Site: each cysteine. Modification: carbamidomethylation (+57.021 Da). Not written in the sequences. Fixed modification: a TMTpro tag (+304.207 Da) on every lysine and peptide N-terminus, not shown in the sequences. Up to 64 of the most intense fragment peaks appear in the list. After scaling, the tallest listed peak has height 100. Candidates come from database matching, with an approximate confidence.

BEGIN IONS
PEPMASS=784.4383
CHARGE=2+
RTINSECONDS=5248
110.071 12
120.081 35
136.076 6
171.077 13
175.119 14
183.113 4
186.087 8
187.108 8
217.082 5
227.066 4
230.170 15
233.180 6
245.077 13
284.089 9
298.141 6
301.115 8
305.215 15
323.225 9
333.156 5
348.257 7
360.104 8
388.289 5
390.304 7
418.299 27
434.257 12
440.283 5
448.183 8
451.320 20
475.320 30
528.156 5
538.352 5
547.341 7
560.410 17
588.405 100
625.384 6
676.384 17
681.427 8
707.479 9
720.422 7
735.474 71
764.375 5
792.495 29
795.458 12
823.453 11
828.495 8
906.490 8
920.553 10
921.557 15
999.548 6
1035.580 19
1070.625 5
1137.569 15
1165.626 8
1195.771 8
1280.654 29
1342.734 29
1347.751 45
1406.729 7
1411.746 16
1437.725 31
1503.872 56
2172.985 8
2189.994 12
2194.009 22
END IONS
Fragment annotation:
mz,ion
451.320,y1
434.257,b1
547.341,b2
676.384,b3
823.453,b4
681.427,y3-CH4SO
828.495,y4-CH4SO
1070.625,y6-CH4SO
906.490,b5-CH4SO
795.458,a4
120.081,F immonium
305.215,cleaved tag
Putative peptide: ELEFM(ox)FK
Est. probability: 90%
Modified residues: oxidation on M5 | Elemental formula: C61[13C]14H116N10[15N]4O19S | Monoisotopic mass: 1566.8613 Da | Explained intensity: 16% | Backbone bonds with an ion: 5 of 6 | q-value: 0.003 | From protein: C-type lectin domain family 2 member L (Clec2l, Q0ZCA7) | Position in protein: 140-146 | Neutral mass: 1566.862 Da

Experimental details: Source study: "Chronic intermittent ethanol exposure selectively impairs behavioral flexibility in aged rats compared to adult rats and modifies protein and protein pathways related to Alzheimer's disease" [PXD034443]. The sample derives from Rattus norvegicus. Recorded for this sample: material: hippocampus; time: young adult (8 weeks old at start); tmt mix: ethanol gavage and water gavage rats; fraction: 4. The sample was digested using trypsin. The instrument in this experiment was Q Exactive HF.